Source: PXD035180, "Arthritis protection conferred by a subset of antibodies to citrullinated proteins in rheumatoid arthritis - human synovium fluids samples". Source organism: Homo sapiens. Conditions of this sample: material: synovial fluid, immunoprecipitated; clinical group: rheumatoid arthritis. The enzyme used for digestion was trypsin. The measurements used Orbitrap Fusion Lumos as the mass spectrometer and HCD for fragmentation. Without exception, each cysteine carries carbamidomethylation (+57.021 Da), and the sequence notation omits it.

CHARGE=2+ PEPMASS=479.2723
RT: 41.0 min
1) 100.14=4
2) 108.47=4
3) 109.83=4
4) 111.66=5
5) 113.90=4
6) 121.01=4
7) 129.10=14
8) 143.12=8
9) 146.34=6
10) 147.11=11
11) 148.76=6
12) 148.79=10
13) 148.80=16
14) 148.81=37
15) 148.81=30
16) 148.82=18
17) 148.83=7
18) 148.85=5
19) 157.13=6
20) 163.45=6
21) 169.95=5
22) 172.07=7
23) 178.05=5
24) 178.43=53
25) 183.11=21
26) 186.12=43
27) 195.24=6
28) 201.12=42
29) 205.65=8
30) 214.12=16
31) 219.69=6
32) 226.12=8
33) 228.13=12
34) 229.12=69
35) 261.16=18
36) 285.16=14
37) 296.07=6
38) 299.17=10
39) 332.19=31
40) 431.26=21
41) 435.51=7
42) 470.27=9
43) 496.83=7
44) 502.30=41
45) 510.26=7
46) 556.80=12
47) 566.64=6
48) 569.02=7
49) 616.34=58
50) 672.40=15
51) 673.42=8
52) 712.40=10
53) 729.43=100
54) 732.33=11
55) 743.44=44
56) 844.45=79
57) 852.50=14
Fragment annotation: 129.10 is y1-H2O; 147.11 is y1; 201.12 is a2; 228.13 is int. LN; 229.12 is b2; 261.16 is y2; 285.16 is int. NAV; 299.17 is int. LNA; 332.19 is y3; 431.26 is y4; 470.27 is precursor-H2O 2+; 502.30 is y5; 510.26 is b5-NH3; 616.34 is y6; 712.40 is y7-NH3; 729.43 is y7; 844.45 is y8
Proposed peptide: LDLNAVANK
How sure: 99%
Other contenders: none close
PTMs: none
Chemical formula: C41H72N12O14
Intensity explained: 53%
Source protein: Apolipoprotein B-100 (APOB, P04114)
Protein positions: 3838-3846
Taxon: Homo sapiens
Observed mass: 956.530 Da
Termini: one end was not made by the enzyme
Order not fixed by the main ion series: none